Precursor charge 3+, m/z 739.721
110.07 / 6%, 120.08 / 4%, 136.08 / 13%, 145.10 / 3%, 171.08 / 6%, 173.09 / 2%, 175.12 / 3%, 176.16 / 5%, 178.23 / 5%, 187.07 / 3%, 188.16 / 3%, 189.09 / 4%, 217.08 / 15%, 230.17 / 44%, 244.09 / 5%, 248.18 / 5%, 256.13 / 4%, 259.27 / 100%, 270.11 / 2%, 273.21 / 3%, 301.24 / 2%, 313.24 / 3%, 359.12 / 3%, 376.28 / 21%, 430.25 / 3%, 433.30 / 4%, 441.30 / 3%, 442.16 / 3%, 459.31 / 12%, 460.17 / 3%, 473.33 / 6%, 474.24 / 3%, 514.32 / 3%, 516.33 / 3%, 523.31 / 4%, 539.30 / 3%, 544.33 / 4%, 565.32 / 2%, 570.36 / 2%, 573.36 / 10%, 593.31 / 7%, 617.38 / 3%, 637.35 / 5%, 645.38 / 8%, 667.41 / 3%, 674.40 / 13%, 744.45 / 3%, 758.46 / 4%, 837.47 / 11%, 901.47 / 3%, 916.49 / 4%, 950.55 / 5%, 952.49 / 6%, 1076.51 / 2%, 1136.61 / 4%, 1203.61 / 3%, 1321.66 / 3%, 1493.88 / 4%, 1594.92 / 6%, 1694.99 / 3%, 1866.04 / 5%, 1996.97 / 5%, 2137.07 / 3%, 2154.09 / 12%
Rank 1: TDAGDVTK(tmt)GELYTNM(ox)K(tmt)
Certainty: 0.90
Formula: C89[13C]8H159N21[15N]2O33S | Cleavages seen: 7 of 15 | Precursor neutral mass: 2216.141 Da | Order not fixed by the main ion series: T1-D2, A3-D5, V6-E10, Y12-T13
Assignments:
136.08,imm(Y)
189.09,a2+
217.08,b2+
230.17,intact tag
270.11,b3-H2O+
376.28,y1+
442.16,b5-H2O+
459.31,y2-CH4SO+
460.17,b5+
523.31,y2+
573.36,y3-CH4SO+
637.35,y3+
674.40,y4-CH4SO+
837.47,y5-CH4SO+
901.47,y5+
950.55,y6-CH4SO+
1136.61,y8-CH4SO+
1203.61,b10+
1493.88,y9-CH4SO+
1594.92,y10-CH4SO+
1866.04,y13-CH4SO+

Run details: Organism: Bacillus subtilis PY79. Conditions of this sample: strain: PY79; material: mature spores; extract: high pH reversed-phase peptide fraction; fraction: 2. The digest was prepared with trypsin. The instrument in this experiment was Orbitrap Fusion.